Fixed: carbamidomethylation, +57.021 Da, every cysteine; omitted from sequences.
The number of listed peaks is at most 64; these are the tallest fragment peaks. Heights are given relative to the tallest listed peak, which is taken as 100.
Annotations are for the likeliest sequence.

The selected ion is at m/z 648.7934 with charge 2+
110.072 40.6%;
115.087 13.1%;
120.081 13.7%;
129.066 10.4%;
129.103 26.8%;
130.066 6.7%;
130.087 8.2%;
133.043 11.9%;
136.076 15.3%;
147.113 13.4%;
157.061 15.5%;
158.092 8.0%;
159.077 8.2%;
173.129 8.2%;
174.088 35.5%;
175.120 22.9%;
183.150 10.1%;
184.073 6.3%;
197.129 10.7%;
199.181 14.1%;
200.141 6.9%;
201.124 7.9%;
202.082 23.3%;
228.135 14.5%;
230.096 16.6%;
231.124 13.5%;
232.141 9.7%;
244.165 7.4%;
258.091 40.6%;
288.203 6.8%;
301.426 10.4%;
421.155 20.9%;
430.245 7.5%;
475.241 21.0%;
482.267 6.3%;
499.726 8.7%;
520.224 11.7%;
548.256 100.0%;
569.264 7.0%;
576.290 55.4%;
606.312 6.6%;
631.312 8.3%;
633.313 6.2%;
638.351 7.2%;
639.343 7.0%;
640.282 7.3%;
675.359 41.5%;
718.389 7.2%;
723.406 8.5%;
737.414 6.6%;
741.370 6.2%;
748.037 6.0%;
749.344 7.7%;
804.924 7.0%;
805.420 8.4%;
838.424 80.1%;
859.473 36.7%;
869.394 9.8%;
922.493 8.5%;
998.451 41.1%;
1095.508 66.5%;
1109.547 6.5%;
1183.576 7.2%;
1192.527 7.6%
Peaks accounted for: 175.12 (y1 +R), 232.14 (y2 +G), 475.24 (y4 +GW), 576.29 (y5 +T), 675.36 (y6 +V), 838.42 (y7 +Y), 998.45 (y8 +C), 499.73 (y8^2), 1095.51 (y9 +P), 548.26 (y9^2), 202.08 (b2 +NS), 158.09 (y1-17), 184.07 (b2-18), 174.09 (a2), 640.28 (p-17^2), 159.08 (internal TG), 173.13 (internal VT-28), 201.12 (internal VT), 230.10 (internal PC-28), 258.09 (internal PC), 421.16 (internal PCY), 520.22 (internal PCYV), 133.04 (C(cam) immonium), 136.08 (Y immonium)
First choice: NSPCYVTGWGR
Conf.: confident, 99%
Modified residues: only the fixed ones
Formula: C56H81N17O17S
Monoisotopic mass: 1295.5717 Da
Intensity explained: 61%
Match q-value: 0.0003
Species: Danio rerio
Cleavage: one end was not made by the enzyme

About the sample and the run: The material is from Danio rerio. Recorded for this sample: material: gastrointestinal tract. Enzyme: trypsin. Fragmentation by HCD; spectra measured on Q Exactive HF.